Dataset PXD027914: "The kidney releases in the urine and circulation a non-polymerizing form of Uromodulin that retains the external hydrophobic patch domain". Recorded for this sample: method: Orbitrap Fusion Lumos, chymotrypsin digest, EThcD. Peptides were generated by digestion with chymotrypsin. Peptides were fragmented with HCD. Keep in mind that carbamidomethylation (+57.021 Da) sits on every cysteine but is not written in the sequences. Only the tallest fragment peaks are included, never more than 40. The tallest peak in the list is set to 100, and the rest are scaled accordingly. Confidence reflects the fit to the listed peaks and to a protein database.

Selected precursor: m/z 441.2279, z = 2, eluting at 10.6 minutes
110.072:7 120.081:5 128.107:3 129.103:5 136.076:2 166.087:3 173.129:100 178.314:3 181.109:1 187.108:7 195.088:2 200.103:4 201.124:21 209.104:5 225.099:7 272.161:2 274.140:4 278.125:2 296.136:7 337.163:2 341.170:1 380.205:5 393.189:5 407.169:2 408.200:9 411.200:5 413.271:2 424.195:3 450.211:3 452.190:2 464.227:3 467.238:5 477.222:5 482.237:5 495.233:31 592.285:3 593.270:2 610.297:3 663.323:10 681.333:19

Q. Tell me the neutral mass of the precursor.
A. 880.441 Da, the result of (m/z minus 1.00728) times 2.

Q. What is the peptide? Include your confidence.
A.
1) SIAQAHSPA, 99%

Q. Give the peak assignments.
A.
187.108	y(2)
274.140	y(3)
411.200	y(4)
482.237	y(5)
610.297	y(6)
681.333	y(7)
341.170	y(7)^2
201.124	b(2)
272.161	b(3)
393.189	y(4)-H2O
464.227	y(5)-H2O
592.285	y(6)-H2O
593.270	y(6)-NH3
663.323	y(7)-H2O
173.129	a(2)
181.109	int. AH-CO
200.103	int. AQ
209.104	int. AH
225.099	int. HS
278.125	int. AHS-H2O
296.136	int. AHS
337.163	int. QAH
408.200	int. AQAH
424.195	int. QAHS
110.072	immonium H

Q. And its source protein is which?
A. Monocyte differentiation antigen CD14 (CD14, P08571), residues 176 to 184.

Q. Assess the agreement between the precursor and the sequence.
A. Computed m/z 441.2274, giving +1.1 ppm error.

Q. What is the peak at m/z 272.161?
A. The signal at m/z 272.161 is annotated b(3): the first 3 residues (SIA), charge 1+.

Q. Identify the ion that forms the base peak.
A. The identity of the m/z 173.129 peak is a(2): the first 2 residues (SI), charge 1+, minus CO.